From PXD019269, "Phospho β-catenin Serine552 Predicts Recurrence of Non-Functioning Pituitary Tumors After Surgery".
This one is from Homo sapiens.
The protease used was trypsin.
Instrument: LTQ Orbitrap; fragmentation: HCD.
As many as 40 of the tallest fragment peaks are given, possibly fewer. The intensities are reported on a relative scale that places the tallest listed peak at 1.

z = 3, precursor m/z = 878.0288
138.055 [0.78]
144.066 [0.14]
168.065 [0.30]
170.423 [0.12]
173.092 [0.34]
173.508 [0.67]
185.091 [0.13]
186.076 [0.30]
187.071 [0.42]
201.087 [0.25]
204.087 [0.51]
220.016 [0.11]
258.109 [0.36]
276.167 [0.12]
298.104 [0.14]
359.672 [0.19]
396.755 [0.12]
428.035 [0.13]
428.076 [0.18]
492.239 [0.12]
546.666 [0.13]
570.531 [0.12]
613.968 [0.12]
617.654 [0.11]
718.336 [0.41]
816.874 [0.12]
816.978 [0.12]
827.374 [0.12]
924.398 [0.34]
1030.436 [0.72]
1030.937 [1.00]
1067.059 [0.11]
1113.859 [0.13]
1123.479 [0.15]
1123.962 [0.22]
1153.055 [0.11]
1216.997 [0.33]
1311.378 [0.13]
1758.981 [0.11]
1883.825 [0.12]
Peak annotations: {"1030.937": "y18++ M+1", "1030.436": "y18++", "718.336": "y6", "258.109": "b3", "924.398": "y16++", "173.092": "a2", "201.087": "b2", "359.672": "y6++", "1123.479": "y20++", "276.167": "y2", "492.239": "y4"}
ID: AEGEGEPDSEREPESEGEPESETR (prob. 0.90)
Elemental formula: C103H158N30O51
Precursor error: -1.8 ppm
Protein: Transcription elongation factor A protein-like 2 (TCEAL2, Q9H3H9)
Location: 100-123
Protein's organism: Homo sapiens
Order not shown by the fragments: A1-E2, G5-E6, P7-D8, S9-E18, P19-E20, S21-E22, T23-R24